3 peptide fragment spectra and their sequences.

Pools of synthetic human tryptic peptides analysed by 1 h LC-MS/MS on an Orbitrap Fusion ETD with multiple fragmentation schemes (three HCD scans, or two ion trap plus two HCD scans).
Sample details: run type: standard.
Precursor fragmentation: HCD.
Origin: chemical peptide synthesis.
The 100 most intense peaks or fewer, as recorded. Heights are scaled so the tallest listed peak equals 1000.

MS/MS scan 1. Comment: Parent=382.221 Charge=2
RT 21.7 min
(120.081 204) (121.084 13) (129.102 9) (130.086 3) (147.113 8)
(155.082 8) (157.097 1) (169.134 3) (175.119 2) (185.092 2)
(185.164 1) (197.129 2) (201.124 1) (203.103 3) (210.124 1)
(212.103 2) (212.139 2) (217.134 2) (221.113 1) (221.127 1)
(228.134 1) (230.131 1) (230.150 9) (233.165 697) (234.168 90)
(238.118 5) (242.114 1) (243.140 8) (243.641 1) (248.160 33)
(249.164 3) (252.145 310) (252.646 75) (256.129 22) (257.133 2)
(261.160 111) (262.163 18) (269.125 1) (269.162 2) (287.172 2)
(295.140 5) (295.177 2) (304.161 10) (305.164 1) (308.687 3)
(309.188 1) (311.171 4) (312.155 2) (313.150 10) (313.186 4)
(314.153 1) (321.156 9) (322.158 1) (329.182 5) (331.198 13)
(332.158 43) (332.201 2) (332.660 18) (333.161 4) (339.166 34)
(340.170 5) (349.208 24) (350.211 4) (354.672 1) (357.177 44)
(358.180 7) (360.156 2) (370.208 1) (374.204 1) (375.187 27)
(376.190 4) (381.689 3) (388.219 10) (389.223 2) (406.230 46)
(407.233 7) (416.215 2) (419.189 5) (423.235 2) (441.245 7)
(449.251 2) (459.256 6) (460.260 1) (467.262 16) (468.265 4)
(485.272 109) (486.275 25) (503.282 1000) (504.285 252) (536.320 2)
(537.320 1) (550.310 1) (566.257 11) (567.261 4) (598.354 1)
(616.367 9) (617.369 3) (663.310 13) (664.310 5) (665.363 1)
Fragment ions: y(1) +K at 147.11, y(2) +T at 248.16, y(3) +T at 349.21, y(4) +G at 406.23, y(5) +P at 503.28, y(5) 2+ at 252.15, y(6) +I at 616.37, y(6) 2+ at 308.69, b(2) +FI at 261.16, y(1)-H2O at 129.10, y(1)-NH3 at 130.09, y(2)-H2O at 230.15, y(3)-H2O at 331.20, y(4)-H2O at 388.22, y(5)-H2O at 485.27, y(5)-H2O 2+ at 243.14, y(6)-H2O at 598.35, a(2) at 233.17, internal-PG at 155.08, internal-TT-H2O at 185.09, internal-TT at 203.10, internal-PGT-H2O at 238.12, internal-PGT at 256.13, internal-PGTT at 357.18, Imm-F at 120.08, Imm-F M+1 at 121.08, a(2) M+1 at 234.17, y(5)-H2O 2+ M+1 at 243.64, y(2) M+1 at 249.16, y(5) 2+ M+1 at 252.65, internal-PGT M+1 at 257.13, b(2) M+1 at 262.16, y(6) 2+ M+1 at 309.19, y(3)-H2O M+1 at 332.20, y(3) M+1 at 350.21, internal-PGTT M+1 at 358.18, y(4)-H2O M+1 at 389.22, y(4) M+1 at 407.23, y(5)-H2O M+1 at 486.28, y(5) M+1 at 504.29, y(6) M+1 at 617.37
Call: FIPGTTK (firm, 98%)

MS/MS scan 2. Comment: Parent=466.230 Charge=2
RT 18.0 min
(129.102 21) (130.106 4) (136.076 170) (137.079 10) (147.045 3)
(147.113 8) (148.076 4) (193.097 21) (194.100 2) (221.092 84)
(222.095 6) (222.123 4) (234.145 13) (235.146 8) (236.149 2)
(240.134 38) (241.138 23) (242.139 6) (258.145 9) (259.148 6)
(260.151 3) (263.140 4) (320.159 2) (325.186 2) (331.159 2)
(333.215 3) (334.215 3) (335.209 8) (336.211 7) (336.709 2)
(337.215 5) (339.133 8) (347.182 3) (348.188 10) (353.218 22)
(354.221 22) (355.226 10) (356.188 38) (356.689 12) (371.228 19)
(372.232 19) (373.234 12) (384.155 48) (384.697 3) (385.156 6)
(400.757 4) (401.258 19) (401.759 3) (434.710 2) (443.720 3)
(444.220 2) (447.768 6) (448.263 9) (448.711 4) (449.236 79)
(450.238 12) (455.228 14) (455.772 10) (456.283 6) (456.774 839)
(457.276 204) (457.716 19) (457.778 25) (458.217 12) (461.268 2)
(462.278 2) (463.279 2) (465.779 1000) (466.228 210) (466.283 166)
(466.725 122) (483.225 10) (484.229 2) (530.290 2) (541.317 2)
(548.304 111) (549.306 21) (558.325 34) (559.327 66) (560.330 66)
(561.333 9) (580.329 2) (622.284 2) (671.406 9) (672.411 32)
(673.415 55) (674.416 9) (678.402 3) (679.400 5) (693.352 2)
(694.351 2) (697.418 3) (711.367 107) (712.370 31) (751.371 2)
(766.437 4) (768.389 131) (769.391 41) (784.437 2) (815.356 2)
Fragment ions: y(1) +K at 147.11, y(2) +S at 234.15, y(3) +N at 348.19, y(4) +T at 449.24, y(5) +V at 548.30, y(6) +Y at 711.37, y(6) 2+ at 356.19, y(7) +G at 768.39, y(7) 2+ at 384.70, b(2) +YG at 221.09, b(3) +Y at 384.16, b(4) +V at 483.23, y(1)-H2O at 129.10, y(3)-NH3 at 331.16, y(5)-H2O at 530.29, y(6)-H2O at 693.35, y(6)-H2O 2+ at 347.18, a(2) at 193.10, a(4) at 455.23, parent-NH3 2+ at 457.72, parent 2+ at 466.23, internal-YV-CO at 235.15, internal-YV at 263.14, internal-GYV at 320.16, Imm-Y at 136.08, y(1)-H2O M+1 at 130.11, Imm-Y M+1 at 137.08, a(2) M+1 at 194.10, b(2) M+1 at 222.10, internal-YV-CO M+1 at 236.15, y(6) 2+ M+1 at 356.69, b(3) M+1 at 385.16, y(4) M+1 at 450.24, parent-NH3 2+ M+1 at 458.22, parent 2+ M+1 at 466.73, b(4) M+1 at 484.23, y(5) M+1 at 549.31, y(6)-H2O M+1 at 694.35, y(6) M+1 at 712.37, y(7) M+1 at 769.39
Call: YGYVTNSK (firm, 99%)

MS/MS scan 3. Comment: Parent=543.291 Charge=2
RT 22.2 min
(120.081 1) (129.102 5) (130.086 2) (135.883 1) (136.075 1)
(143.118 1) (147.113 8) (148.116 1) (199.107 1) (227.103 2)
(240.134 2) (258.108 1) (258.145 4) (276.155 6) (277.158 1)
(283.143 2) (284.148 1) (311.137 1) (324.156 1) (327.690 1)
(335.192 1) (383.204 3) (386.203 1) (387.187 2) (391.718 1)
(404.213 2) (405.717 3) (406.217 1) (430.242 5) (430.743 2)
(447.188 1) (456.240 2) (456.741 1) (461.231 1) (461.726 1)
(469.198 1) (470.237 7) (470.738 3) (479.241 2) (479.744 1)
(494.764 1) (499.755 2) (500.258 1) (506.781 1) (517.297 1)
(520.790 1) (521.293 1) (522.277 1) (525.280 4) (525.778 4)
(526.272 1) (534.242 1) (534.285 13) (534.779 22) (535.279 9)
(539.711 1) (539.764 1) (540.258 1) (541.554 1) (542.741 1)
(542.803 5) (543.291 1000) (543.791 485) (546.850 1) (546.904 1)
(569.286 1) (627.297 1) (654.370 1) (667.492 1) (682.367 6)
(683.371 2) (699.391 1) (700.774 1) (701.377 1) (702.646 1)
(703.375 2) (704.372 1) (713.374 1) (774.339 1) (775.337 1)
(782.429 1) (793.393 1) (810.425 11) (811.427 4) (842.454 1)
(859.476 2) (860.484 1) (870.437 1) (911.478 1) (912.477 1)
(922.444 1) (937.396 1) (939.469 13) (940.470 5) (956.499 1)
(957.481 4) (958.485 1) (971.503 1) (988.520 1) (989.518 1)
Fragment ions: y(1) +K at 147.11, y(2) +E at 276.16, y(3) +Q at 404.21, y(4) +L at 517.30, y(5) +W at 703.38, y(6) +R at 859.48, y(6) 2+ at 430.24, y(7) +E at 988.52, y(7) 2+ at 494.76, b(2) +PE at 227.10, b(3) +R at 383.20, b(4) +W at 569.29, b(5) +L at 682.37, b(6) +Q at 810.43, b(6) 2+ at 405.72, b(7) +E at 939.47, b(7) 2+ at 470.24, y(1)-H2O at 129.10, y(1)-NH3 at 130.09, y(2)-H2O at 258.15, y(3)-H2O at 386.20, y(3)-NH3 at 387.19, y(6)-NH3 at 842.45, y(7)-NH3 at 971.50, b(6)-NH3 at 793.39, b(7)-NH3 at 922.44, b(7)-H2O 2+ at 461.23, b(7)-NH3 2+ at 461.73, a(2) at 199.11, a(5) at 654.37, a(6) at 782.43, a(7) at 911.48, parent-H2O 2+ at 534.29, parent-NH3 2+ at 534.78, parent 2+ at 543.29, internal-QE at 258.11, y(1) M+1 at 148.12, y(2) M+1 at 277.16, b(6) 2+ M+1 at 406.22, y(6) 2+ M+1 at 430.74, b(7) 2+ M+1 at 470.74, parent-NH3 2+ M+1 at 535.28, parent 2+ M+1 at 543.79, b(5) M+1 at 683.37, y(5) M+1 at 704.37, b(6) M+1 at 811.43, y(6) M+1 at 860.48, a(7) M+1 at 912.48, b(7) M+1 at 940.47, y(7) M+1 at 989.52
Call: PERWLQEK (firm, 99%)